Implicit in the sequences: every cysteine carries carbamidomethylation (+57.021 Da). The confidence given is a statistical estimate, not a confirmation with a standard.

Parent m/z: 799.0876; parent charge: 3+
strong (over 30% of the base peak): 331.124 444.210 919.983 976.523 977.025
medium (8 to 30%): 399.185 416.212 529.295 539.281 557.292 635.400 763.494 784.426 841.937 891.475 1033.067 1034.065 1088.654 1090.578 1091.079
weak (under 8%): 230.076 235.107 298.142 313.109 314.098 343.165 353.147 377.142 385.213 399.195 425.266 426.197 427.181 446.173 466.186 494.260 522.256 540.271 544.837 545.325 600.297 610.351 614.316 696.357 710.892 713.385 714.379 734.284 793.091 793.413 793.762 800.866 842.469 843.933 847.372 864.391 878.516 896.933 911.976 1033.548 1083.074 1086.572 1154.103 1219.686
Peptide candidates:
- TNDLLGVDFNSMPLDKPILHR (secure, 99%)
Molecular formula: C106H171N29O32S
Precursor mass error: +1.8 ppm
Intensity explained: 85%
Bond coverage: 14 of 20
Observed mass: 2394.241 Da
Order not shown by the fragments: T1-N2, N10-S11, P13-L14, P17-I18, L19-R21
Matched peaks:
- y16 2+, 919.983
- y17 2+ M+1, 977.025
- b3, 331.124
- y17 2+, 976.523
- b4, 444.210
- y14 2+, 841.937
- y9, 1088.654
- y19 2+ M+1, 1091.079
- b5, 557.292
- y6, 763.494
- y5, 635.400
- y15 2+, 891.475
- a4, 416.212
- y13 2+, 784.426
- y19 2+, 1090.578
- b5-H2O, 539.281
- y18 2+, 1033.067
- a5, 529.295
- b7, 713.385
- precursor-NH3 3+, 793.413
- b4-NH3, 427.181
- y12 2+, 710.892
- b6, 614.316
- b5-NH3, 540.271
- b3-NH3, 314.098
- b4-H2O, 426.197
- internal-ND, 230.076
- precursor-H2O 3+, 793.091
- b7-NH3, 696.357
- b3-H2O, 313.109
- y10 2+, 610.351
- y7, 878.516
- b19-H2O 2+, 1033.548
- y10, 1219.686
- y3, 425.266
- y9 2+, 544.837

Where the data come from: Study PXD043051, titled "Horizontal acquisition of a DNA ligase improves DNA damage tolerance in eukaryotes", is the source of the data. Organism(s): Adineta vaga. Bdelloid rotifer Adineta vaga was exposed to X-ray radiation and its soluble proteome was compared with non-irradiated animals at several times after irradiation. The aim was to find proteins induced by ionizing radiation, such as a horizontally acquired DNA ligase. Enzyme: trypsin. Spectra were acquired on timsTOF Pro.